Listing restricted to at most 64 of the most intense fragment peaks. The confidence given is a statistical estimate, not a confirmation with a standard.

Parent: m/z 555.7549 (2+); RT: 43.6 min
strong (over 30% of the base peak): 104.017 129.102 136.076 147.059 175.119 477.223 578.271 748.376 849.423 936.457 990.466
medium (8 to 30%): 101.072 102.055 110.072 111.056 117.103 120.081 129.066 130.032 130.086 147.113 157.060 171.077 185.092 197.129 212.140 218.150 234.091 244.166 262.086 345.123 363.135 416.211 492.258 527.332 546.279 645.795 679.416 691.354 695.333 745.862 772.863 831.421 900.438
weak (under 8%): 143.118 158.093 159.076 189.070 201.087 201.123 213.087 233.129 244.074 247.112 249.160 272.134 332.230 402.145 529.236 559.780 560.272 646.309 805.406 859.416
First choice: C[+71.0371]STGITGMNR
Posterior probability: 0.90
Also possible: none close
PTMs: propionamide on C1
Formula: C42H75N15O16S2
Theoretical neutral mass: 1109.4958 Da
Mass error: -0.5 ppm
Backbone bonds with an ion: 7 of 9
Protein match: Chloride channel accessory 4B (Clca4b, Q3UW98)
Residues the ladder does not order: G7-N9
Interpreted peaks:
| m/z | ion |
|---|---|
| 147.059 | a1 |
| 158.093 | y1-NH3 |
| 159.076 | int. TG |
| 175.119 | y1 |
| 189.070 | int. GM |
| 234.091 | a2 |
| 244.074 | b2-H2O |
| 262.086 | b2 |
| 272.134 | y2-NH3 |
| 345.123 | b3-H2O |
| 363.135 | b3 |
| 402.145 | b4-H2O |
| 416.211 | y8-H2O^2+ |
| 477.223 | y4 |
| 578.271 | y5 |
| 691.354 | y6 |
| 748.376 | y7 |
| 831.421 | y8-H2O |
| 849.423 | y8 |
| 936.457 | y9 |

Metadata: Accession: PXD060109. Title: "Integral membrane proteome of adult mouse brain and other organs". The sample is from Mus musculus. Conditions of this sample: genotype: wild type; material: intestine; extract: integral membrane fraction (carbonate-extracted); time: adult. Proteolysis was carried out with trypsin.